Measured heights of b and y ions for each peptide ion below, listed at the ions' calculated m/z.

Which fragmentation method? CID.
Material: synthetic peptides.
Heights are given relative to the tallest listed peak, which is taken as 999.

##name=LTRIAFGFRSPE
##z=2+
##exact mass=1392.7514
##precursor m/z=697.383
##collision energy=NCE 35
M/Z | Int. | label
215.14 | 20 | b2
245.11 | 150 | y2
332.15 | 70 | y3
371.24 | 190 | b3
453.76 | 10 | b8(2+)
484.32 | 40 | b4
488.25 | 70 | y4
531.81 | 999 | b9(2+)
555.36 | 130 | b5
575.33 | 430 | b10(2+)
590.32 | 100 | y10(2+)
623.86 | 380 | b11(2+)
635.31 | 60 | y5
640.84 | 60 | y11(2+)
692.34 | 60 | y6
702.43 | 70 | b6
759.45 | 80 | b7
839.40 | 320 | y7
906.52 | 170 | b8
910.44 | 420 | y8
1023.53 | 450 | y9
1062.62 | 30 | b9
1149.65 | 30 | b10

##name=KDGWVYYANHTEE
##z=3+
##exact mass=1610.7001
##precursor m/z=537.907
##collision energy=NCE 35
M/Z | Int. | label
315.13 | 10 | y5(2+)
350.65 | 20 | y6(2+)
375.18 | 80 | b6(2+)
432.18 | 110 | y7(2+)
456.72 | 70 | b7(2+)
487.23 | 10 | b4
492.23 | 90 | b8(2+)
513.71 | 80 | y8(2+)
515.21 | 20 | y4
586.30 | 130 | b5
617.79 | 30 | b10(2+)
629.25 | 80 | y5
668.31 | 80 | b11(2+)
684.80 | 10 | y11(2+)
700.29 | 120 | y6
732.83 | 999 | b12(2+)
742.31 | 40 | y12(2+)
749.36 | 110 | b6
863.35 | 100 | y7
912.43 | 20 | b7

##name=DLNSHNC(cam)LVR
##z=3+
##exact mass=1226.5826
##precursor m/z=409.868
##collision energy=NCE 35
M/Z | Int. | label
229.12 | 100 | b2
274.19 | 50 | y2
387.27 | 30 | y3
399.71 | 40 | y6(2+)
443.22 | 150 | y7(2+)
500.24 | 999 | y8(2+)

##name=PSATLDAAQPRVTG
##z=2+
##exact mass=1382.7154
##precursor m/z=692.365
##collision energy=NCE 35
M/Z | Int. | label
256.13 | 22 | b3
357.18 | 33 | b4
432.26 | 22 | y4
457.74 | 22 | y9(2+)
470.26 | 230 | b5
514.28 | 11 | y10(2+)
529.31 | 999 | y5
554.79 | 66 | b11(2+)
564.80 | 22 | y11(2+)
585.29 | 230 | b6
600.32 | 55 | y12(2+)
604.33 | 176 | b12(2+)
643.84 | 22 | y13(2+)
654.85 | 263 | b13(2+)
656.33 | 121 | b7
657.37 | 296 | y6
727.36 | 110 | b8
728.40 | 263 | y7
799.44 | 296 | y8
855.42 | 395 | b9
914.47 | 461 | y9
952.47 | 22 | b10
1027.55 | 143 | y10
1108.57 | 11 | b11
1128.60 | 88 | y11
1199.64 | 55 | y12
1286.67 | 22 | y13